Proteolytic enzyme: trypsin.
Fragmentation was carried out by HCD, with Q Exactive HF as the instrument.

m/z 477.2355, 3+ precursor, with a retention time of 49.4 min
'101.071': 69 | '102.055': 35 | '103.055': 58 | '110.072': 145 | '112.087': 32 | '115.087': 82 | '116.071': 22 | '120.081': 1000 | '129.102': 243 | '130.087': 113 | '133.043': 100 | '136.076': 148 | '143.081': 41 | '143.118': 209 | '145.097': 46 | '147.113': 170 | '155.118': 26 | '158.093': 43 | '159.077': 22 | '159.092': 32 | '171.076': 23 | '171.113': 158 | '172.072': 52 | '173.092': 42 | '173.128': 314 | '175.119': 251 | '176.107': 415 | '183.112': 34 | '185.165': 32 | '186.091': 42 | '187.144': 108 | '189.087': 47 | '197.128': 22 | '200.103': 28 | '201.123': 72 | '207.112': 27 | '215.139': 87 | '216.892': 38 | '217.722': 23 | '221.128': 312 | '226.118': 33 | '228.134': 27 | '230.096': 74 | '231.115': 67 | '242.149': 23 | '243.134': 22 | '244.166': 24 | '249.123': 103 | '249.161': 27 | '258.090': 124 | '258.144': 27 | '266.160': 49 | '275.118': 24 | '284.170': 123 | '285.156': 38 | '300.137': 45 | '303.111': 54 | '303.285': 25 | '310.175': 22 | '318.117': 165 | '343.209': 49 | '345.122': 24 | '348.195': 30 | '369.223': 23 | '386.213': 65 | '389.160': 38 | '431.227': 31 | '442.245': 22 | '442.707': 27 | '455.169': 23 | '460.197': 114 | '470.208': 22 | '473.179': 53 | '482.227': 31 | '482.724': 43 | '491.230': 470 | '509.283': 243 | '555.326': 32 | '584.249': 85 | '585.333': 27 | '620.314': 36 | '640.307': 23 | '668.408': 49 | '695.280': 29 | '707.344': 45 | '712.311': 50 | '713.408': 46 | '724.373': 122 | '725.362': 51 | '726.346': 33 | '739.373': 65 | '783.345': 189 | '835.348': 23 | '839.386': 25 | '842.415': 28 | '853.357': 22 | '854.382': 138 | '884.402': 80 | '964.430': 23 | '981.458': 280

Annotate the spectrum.
101.07,immonium Q
110.07,immonium H
120.08,immonium F
129.10,y1-H2O+
130.09,y1-NH3+
133.04,immonium C(cam)
147.11,y1+
221.13,a2+
231.12,b2-H2O+
249.12,b2+
266.16,y2-H2O+
284.17,y2+
345.12,internal PC[Carbamidomethyl]S
431.23,b4-H2O+
442.71,y7++
473.18,internal PC[Carbamidomethyl]SQ
482.23,y8-H2O++
482.72,y8-NH3++
491.23,y8++
509.28,y4+
620.31,y5-NH3+
707.34,y6-NH3+
724.37,y6+
884.40,y7+
964.43,y8-NH3+
981.46,y8+

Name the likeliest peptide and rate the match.
1. FTSIPC[Carbamidomethyl]SQPQHK, probability 99%

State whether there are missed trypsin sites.
No missed sites.